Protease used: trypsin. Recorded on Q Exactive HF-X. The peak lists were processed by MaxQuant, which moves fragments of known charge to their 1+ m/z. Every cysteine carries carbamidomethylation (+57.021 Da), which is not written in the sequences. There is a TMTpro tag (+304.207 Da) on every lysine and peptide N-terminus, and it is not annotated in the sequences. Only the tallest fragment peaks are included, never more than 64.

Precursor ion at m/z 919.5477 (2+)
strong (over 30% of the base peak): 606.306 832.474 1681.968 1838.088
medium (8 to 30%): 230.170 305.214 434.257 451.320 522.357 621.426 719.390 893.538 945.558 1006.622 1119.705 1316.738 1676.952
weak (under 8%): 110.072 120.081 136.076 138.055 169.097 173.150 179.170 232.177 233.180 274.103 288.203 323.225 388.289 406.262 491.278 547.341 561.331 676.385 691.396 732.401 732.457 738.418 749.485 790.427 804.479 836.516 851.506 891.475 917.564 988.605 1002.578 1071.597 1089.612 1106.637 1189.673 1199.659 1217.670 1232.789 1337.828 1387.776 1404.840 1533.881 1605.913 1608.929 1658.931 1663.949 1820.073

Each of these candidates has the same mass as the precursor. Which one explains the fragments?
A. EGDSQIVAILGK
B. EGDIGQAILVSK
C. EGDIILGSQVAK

The answer is C. Looking at matched b and y ions, we get 9 for A, 9 for B and 21 for C.

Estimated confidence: almost certain, 99%
Peak identities: 1838.088: precursor | 606.306: b3 | 832.474: b5 | 451.320: y1 | 719.390: b4 | 893.538: y6 | 522.357: y2 | 945.558: b6 | 1006.622: y7 | 434.257: b1 | 1316.738: b10 | 621.426: y3 | 305.214: tag ion | 1119.705: y8 | 1232.789: y9 | 1217.670: b9 | 1387.776: b11 | 836.516: y5 | 1002.578: b7 | 1089.612: b8 | 749.485: y4 | 1404.840: y11 | 1199.659: b9-H2O | 406.262: a1 | 691.396: a4 | 804.479: a5 | 491.278: b2 | 1071.597: b8-H2O | 732.457: y4-NH3 | 988.605: y7-H2O | 917.564: a6 | 1189.673: a9